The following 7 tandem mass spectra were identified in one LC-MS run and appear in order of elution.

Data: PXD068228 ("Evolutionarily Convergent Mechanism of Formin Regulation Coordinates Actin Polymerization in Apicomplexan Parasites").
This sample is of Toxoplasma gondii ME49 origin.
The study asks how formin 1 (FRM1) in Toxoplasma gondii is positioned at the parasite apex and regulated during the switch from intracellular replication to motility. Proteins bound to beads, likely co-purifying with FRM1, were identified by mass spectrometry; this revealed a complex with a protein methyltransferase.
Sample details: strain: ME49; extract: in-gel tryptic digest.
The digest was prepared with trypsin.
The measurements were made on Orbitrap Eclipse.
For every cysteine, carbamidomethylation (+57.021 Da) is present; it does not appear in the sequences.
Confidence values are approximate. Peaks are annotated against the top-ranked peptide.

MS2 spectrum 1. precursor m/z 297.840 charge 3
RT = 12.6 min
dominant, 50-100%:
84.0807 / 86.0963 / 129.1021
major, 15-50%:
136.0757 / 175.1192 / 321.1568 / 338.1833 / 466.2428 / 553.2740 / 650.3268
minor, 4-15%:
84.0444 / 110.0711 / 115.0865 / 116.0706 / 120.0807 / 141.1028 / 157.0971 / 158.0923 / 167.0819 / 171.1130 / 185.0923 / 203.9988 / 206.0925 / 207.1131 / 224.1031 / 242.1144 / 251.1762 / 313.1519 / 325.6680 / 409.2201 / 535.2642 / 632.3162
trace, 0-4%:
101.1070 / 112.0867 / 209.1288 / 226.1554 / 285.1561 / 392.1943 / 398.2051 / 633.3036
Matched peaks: 84.0807 (imm(K-NH3)); 86.0963 (imm(L/I)); 101.1070 (imm(K)); 112.0867 (imm(R-NH3)); 136.0757 (imm(Y)); 157.0971 (int. PS-CO); 158.0923 (y1-NH3); 167.0819 (int. PS-H2O); 175.1192 (y1); 185.0923 (int. PS); 224.1031 (int. PSG-H2O); 226.1554 (int. KP); 242.1144 (int. PSG); 313.1519 (int. PSGA); 321.1568 (y2-NH3); 325.6680 (y6(2+)); 338.1833 (y2); 392.1943 (y3-NH3); 409.2201 (y3); 466.2428 (y4); 535.2642 (y5-H2O); 553.2740 (y5); 632.3162 (y6-H2O); 633.3036 (y6-NH3); 650.3268 (y6)
Peptide: LKPSGAYR, 99%
Modified residues: none | Bonds covered: 6 of 7 | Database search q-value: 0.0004

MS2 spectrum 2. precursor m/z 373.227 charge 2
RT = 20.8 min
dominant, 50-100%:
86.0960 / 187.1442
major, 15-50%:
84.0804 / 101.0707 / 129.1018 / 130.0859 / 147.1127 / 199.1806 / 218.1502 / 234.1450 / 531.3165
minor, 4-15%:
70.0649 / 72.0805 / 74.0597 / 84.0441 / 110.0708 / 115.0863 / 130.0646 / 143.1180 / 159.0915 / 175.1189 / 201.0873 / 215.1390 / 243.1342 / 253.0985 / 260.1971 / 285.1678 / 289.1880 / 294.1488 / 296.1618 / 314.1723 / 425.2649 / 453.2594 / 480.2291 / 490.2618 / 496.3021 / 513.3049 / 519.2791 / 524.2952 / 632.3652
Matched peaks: 74.0597 (a1); 84.0441 (imm(E-H2O)); 84.0804 (imm(K-NH3)); 86.0960 (imm(L/I)); 129.1018 (y1-H2O); 130.0859 (y1-NH3); 147.1127 (y1); 187.1442 (a2); 215.1390 (b2); 218.1502 (y2); 243.1342 (int. IE); 289.1880 (y3); 296.1618 (int. ELA-H2O); 314.1723 (int. ELA); 513.3049 (y5-H2O); 531.3165 (y5)
Peptide: TIELAAK, 98%
Modified residues: none | Bonds covered: 4 of 6 | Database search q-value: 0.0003

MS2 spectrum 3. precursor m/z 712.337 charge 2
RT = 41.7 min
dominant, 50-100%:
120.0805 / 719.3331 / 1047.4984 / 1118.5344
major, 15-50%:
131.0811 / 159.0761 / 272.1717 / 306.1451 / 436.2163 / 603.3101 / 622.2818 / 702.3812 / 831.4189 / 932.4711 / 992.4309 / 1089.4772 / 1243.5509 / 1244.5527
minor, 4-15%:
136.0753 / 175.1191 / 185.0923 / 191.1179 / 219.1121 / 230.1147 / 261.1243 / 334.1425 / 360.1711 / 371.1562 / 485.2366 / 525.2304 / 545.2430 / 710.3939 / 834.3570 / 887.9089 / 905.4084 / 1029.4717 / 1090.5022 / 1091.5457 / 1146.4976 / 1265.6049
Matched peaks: 120.0805 (imm(F)); 131.0811 (a2); 159.0761 (b2); 175.1191 (y1); 191.1179 (int. AF-CO); 219.1121 (int. AF); 272.1717 (y2); 306.1451 (b3); 334.1425 (int. FAD); 485.2366 (y4-NH3); 603.3101 (y5); 702.3812 (y6); 831.4189 (y7); 932.4711 (y8); 1047.4984 (y9); 1118.5344 (y10); 1265.6049 (y11)
Peptide: SAFADTEVTTEPR, 99%
Modified residues: none | Bonds covered: 9 of 12 | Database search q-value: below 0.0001
Probably co-isolated: SAASSVVSTTPGPSADPADSSSR, charge 3, m/z 712.00; its peaks: 230.1147 (b3); 436.2163 (y4); 622.2818 (y6); 719.3331 (y7); 834.3570 (y8); 992.4309 (y10); 1089.4772 (y11); 1146.4976 (y12); 1243.5509 (y13)

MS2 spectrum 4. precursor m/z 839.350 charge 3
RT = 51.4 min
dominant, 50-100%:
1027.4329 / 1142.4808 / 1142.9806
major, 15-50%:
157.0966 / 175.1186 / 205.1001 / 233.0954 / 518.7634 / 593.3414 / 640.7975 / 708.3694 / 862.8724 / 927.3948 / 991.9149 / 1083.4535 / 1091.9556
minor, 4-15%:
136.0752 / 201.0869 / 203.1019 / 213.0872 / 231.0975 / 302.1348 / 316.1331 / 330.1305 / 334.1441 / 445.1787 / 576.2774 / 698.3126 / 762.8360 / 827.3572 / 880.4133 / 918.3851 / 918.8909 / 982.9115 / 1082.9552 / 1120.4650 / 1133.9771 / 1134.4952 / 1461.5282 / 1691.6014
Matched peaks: 136.0752 (imm(Y)); 175.1186 (y1); 201.0869 (int. EA); 203.1019 (int. TE-CO); 205.1001 (a2); 213.0872 (int. TE-H2O); 231.0975 (int. TE); 233.0954 (b2); 302.1348 (int. TEA); 316.1331 (b3-H2O); 330.1305 (int. EAE); 334.1441 (b3); 445.1787 (b4-H2O); 518.7634 (y9(2+)); 576.2774 (y10(2+)); 593.3414 (y5); 640.7975 (y11(2+)); 698.3126 (y12(2+)); 708.3694 (y6); 762.8360 (y13(2+)); 827.3572 (y14(2+)); 862.8724 (y15(2+)); 880.4133 (y8); 918.3851 (y16-H2O(2+)); 918.8909 (y16-H2O(2+)+i); 927.3948 (y16(2+)); 982.9115 (y17-H2O(2+)); 991.9149 (y17(2+)); 1027.4329 (y18(2+)); 1082.9552 (y19-H2O(2+)); 1083.4535 (y19-H2O(2+)+i); 1091.9556 (y19(2+)); 1133.9771 (y20-NH3(2+)); 1142.4808 (y20(2+)); 1142.9806 (y20(2+)+i)
Peptide: TMTEAEEAEEDEDRGDDAAYLR, 99%
Modified residues: none | Bonds covered: 16 of 21 | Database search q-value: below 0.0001

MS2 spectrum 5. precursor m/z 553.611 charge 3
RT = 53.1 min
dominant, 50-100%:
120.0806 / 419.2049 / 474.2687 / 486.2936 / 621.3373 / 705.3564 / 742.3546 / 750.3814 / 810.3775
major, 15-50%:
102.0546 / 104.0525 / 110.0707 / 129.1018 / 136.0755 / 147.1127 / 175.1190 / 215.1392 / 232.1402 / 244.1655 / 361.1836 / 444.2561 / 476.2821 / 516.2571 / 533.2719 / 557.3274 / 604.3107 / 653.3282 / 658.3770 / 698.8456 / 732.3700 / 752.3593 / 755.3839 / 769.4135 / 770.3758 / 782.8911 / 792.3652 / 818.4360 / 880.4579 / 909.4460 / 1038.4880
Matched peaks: 102.0546 (imm(E)); 110.0707 (imm(H)); 120.0806 (imm(F)); 175.1190 (y1); 232.1402 (y2); 244.1655 (a3); 361.1836 (y3); 474.2687 (y4); 604.3107 (y5-NH3); 621.3373 (y5); 732.3700 (y6-H2O); 750.3814 (y6); 792.3652 (b8-H2O); 810.3775 (b8); 909.4460 (b9); 1038.4880 (b10)
Peptide: ASLHTQGDVEFLEGR, 99%
Modified residues: none | Bonds covered: 7 of 14 | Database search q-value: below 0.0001
Probably co-isolated: RFDPPEMQTAPLEK, charge 3, m/z 553.61; its peaks: 147.1127 (y1); 419.2049 (b3); 486.2936 (y4); 516.2571 (b4); 557.3274 (y5); 658.3770 (y6); 742.3546 (b6)

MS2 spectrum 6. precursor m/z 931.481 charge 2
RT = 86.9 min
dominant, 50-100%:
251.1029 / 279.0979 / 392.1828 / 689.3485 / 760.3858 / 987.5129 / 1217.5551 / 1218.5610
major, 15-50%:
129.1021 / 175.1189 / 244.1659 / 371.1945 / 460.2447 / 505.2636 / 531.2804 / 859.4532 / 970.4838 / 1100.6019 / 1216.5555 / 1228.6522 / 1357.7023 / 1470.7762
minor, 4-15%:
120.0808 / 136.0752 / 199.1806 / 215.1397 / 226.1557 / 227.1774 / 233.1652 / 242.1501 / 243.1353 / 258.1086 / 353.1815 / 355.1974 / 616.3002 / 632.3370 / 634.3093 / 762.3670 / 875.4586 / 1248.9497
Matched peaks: 129.1021 (y1-H2O); 136.0752 (imm(Y)); 199.1806 (int. LL-CO); 215.1397 (int. LE-CO); 226.1557 (y2-H2O); 227.1774 (int. LL); 242.1501 (int. QL); 243.1353 (int. LE); 244.1659 (y2); 251.1029 (a2); 258.1086 (int. EQ); 279.0979 (b2); 353.1815 (int. LEQ-H2O); 355.1974 (y3-H2O); 371.1945 (int. LEQ); 392.1828 (b3); 460.2447 (y4); 505.2636 (b4); 531.2804 (y5); 616.3002 (b5-H2O); 634.3093 (b5); 689.3485 (y7); 760.3858 (y8); 762.3670 (b6); 859.4532 (y9); 875.4586 (b7); 970.4838 (y10-NH3); 987.5129 (y10); 1100.6019 (y11); 1228.6522 (y12); 1357.7023 (y13); 1470.7762 (y14)
Peptide: DYLLEQLQVAGTASEPK, 99%
Modified residues: none | Bonds covered: 12 of 16 | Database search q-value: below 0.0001

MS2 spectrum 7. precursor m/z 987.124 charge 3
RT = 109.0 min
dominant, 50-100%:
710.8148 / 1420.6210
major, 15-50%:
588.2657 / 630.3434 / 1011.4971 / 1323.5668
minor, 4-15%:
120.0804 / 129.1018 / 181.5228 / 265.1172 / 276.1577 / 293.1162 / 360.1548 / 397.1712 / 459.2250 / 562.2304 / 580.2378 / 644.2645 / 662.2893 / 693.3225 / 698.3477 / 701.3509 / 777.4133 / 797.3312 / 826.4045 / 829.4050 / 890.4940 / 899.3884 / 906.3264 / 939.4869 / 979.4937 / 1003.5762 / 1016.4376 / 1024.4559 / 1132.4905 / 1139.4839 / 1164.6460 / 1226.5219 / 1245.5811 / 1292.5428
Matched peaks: 120.0804 (imm(F)); 129.1018 (y1-H2O); 265.1172 (a2); 276.1577 (y2); 293.1162 (b2); 360.1548 (int. PFD); 397.1712 (int. PPSD); 459.2250 (int. PFDV); 580.2378 (b5-H2O); 588.2657 (int. PFDVE); 662.2893 (y12(2+)); 693.3225 (b6-H2O); 701.3509 (int. PFDVEL); 710.8148 (y13(2+)); 797.3312 (y6); 1024.4559 (y9); 1139.4839 (y10); 1226.5219 (y11); 1323.5668 (y12); 1420.6210 (y13)
Peptide: EYFGTLPFDVELQPPSDGGIYNDEEK, 90%
Modified residues: none | Bonds covered: 8 of 25 | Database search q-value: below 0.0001
Probably co-isolated: AGGEGVNIQLPPNYGDM(ox)DLILFPEGSLK, charge 3, m/z 987.50; its peaks: 630.3434 (y6); 698.3477 (b8); 777.4133 (y7); 826.4045 (b9); 890.4940 (y8); 939.4869 (b10); 1003.5762 (y9)